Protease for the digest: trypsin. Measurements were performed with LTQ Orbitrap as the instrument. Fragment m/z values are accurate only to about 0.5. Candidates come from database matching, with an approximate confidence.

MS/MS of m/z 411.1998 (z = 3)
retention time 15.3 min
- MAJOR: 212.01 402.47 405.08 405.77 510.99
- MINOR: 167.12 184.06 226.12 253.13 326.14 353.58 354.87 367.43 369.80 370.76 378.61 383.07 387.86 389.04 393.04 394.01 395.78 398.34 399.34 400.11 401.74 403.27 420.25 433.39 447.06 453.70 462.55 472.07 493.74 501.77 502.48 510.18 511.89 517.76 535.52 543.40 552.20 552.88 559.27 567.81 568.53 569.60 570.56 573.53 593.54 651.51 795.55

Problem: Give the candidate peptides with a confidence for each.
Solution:
1. PNPQGSFHYGK (confidence 0.99)

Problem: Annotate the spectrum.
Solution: 510.99 [y9++], 212.01 [b2], 405.08 [p-H2O+++], 567.81 [y10++], 369.80 [y6++], 398.34 [y7++]